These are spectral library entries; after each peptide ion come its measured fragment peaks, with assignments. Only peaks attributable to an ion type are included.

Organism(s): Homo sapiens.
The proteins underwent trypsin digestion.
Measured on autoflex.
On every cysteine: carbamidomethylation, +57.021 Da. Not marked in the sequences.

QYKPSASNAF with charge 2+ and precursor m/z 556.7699
237.122; 38 y2+
264.132; 32 a2+
274.116; 20 b2-H2O+
402.211; 29 b3-H2O+
403.201; 23 b3-NH3+
429.707; 42 b8-H2O++
430.202; 32 b8-NH3++
457.204; 48 int(PSASN)
465.225; 28 b9-H2O++
465.722; 34 b9-NH3++
474.231; 22 b9++
500.246; 22 b4-NH3+
528.238; 43 int(PSASNA)
547.766; 42 prec-H2O++
587.283; 41 b5-NH3+
658.319; 96 b6-NH3+
675.307; 17 y7-H2O+
675.344; 30 b6+
693.316; 27 y7+
744.366; 51 b7-H2O+
745.353; 62 b7-NH3+
762.375; 77 b7+
804.384; 30 y8-NH3+
821.412; 45 y8+
858.408; 48 b8-H2O+
859.394; 100 b8-NH3+
876.419; 83 b8+
929.446; 24 b9-H2O+
930.434; 52 b9-NH3+
947.456; 39 b9+
984.476; 19 y9+
Probability correct: 0.99

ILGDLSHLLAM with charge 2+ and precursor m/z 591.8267
199.177; 13 a2+
284.196; 16 b3+
399.224; 11 b4+
451.262; 11 int(LSHL)
653.335; 48 y6-H2O+
708.402; 26 a7+
736.393; 100 b7+
821.482; 29 a8+
849.486; 80 b8+
899.479; 24 y8+
944.562; 13 b9-H2O+
956.483; 84 y9+
1069.565; 22 y10+
Probability correct: 0.99

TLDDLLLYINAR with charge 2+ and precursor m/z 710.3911
187.143; 11 a2+
330.163; 11 b3+
360.195; 20 y3+
427.182; 12 b4-H2O+
445.189; 46 b4+
473.281; 18 y4+
530.275; 14 a5+
540.265; 22 b5-H2O+
558.277; 29 b5+
619.307; 9 y5-NH3+
636.342; 92 y5+
653.344; 7 b6-H2O+
671.352; 12 b6+
749.427; 100 y6+
862.510; 62 y7+
947.492; 7 b8+
975.603; 23 y8+
1205.648; 47 y10+
Probability correct: 0.99